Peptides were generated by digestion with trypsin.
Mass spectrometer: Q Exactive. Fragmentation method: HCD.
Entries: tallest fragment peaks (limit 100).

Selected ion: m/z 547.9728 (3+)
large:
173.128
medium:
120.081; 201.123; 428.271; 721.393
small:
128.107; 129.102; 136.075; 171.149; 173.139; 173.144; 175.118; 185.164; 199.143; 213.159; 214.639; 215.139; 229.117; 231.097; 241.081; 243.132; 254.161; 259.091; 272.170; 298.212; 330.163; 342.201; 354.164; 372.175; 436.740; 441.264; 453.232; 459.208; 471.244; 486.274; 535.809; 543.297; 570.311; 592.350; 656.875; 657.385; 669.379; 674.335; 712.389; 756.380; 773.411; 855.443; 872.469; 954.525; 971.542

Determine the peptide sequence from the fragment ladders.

The 3+ precursor ion, m/z 547.9728, has neutral mass 1640.897 Da.

The y ladder begins at 19.018 (water plus a proton) and is read from the C-terminus:
y1 175.118: +156.100 = R
y2 272.170: +97.052 = P
y3 428.271: +156.101 = R
y4 543.297: +115.026 = D
y5 674.335: +131.038 = M
y6 773.411: +99.076 = V
y7 872.469: +99.058 = V
y8 971.542: +99.073 = V
From: last y ion; to: whole peptide (MH+); difference: 670.36 = a stretch that the mass alone does not identify

b ions, from the N-terminus, starting at a proton (1.007):
b2 201.123: +200.116 = a gap consistent with L/I + S, or T + V
b3 330.163: +129.040 = E
b4 459.208: +129.045 = E

Between the cleavages of b 459.208 and y 971.542, by the precursor mass: 212.16 = a gap consistent with L/I + V

Combined: [200.116]EE[212.16]VVVMDRPR. These steps give only the mass of each gap.

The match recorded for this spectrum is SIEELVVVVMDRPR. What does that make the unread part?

Gap 200.116 -> SI (200.116)
Gap 212.16 -> LV (212.152)
Calculated mass 1640.892 Da; observed 1640.897 Da.

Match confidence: firm, 99%
Matched peaks:
171.149 → VV-CO internal
173.128 → a2
175.118 → y1
185.164 → LV-CO internal
199.143 → VV internal
201.123 → b2
213.159 → LV internal
214.639 → y3++
215.139 → IE-CO internal
231.097 → EE-CO internal
241.081 → EE-H2O internal
243.132 → IE internal
254.161 → y2-H2O
259.091 → EE internal
272.170 → y2
298.212 → VVV internal
330.163 → b3
342.201 → ELV internal
354.164 → IEE-H2O internal
372.175 → IEE internal
428.271 → y3
436.740 → y7++
459.208 → b4
471.244 → EELV internal
486.274 → y8++
535.809 → y9++
543.297 → y4
592.350 → y10++
656.875 → y11++
674.335 → y5
712.389 → y12-H2O++
721.393 → y12++
756.380 → y6-NH3
773.411 → y6
855.443 → y7-NH3
872.469 → y7
971.542 → y8